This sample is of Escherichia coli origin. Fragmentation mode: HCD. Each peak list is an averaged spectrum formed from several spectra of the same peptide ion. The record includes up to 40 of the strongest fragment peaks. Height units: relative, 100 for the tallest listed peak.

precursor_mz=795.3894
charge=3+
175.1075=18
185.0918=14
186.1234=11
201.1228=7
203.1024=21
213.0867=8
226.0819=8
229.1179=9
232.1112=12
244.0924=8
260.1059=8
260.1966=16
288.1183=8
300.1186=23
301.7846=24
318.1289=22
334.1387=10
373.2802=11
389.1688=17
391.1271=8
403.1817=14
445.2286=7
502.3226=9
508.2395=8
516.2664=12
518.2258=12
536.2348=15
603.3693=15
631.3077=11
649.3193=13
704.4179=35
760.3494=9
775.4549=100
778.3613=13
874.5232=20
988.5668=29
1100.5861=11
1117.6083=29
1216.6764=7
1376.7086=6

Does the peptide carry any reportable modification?
Yes. Modification list: carbamidomethylation on C10.

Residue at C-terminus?
K = lysine.

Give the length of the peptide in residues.
The peptide has 21 residues.

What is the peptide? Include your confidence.
TTDAFLETEC[Carbamidomethyl]VENVATTEIIK (high, 99%)

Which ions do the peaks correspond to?
775.4549: y7, 704.4179: y6, 1117.6083: y10, 988.5668: y9, 300.1186: b3-H2O, 318.1289: b3, 203.1024: b2, 874.5232: y8, 175.1075: a2, 389.1688: b4, 260.1966: y2, 536.2348: b5, 603.3693: y5, 185.0918: b2-H2O, 403.1817: internal-ATTE, 649.3193: b6, 778.3613: b7, 518.2258: b5-H2O, 232.1112: internal-C[Carbamidomethyl]V-CO, 373.2802: y3, 1100.5861: y10-NH3, 631.3077: b6-H2O, 334.1387: internal-DAF, 760.3494: b7-H2O, 502.3226: y4, 229.1179: internal-VE, 508.2395: a5, 391.1271: internal-TEC[Carbamidomethyl], 226.0819: internal-EN-H2O, 244.0924: internal-EN, 260.1059: internal-C[Carbamidomethyl]V, 288.1183: internal-TDA, 445.2286: internal-TTEI, 1216.6764: y11, 201.1228: internal-VE-CO, 1376.7086: y12

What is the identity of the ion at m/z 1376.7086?
Peak m/z 1376.7086 -> y12: the last 12 residues (CVENVATTEIIK), charge 1+.

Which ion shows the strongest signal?
Ion: y7. m/z: 775.4549. Corresponds to the last 7 residues (ATTEIIK), charge 1+.

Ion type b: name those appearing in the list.
b2, b3, b4, b5, b6 and b7.

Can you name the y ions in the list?
y2, y3, y4, y5, y6, y7, y8, y9, y10, y11 and y12.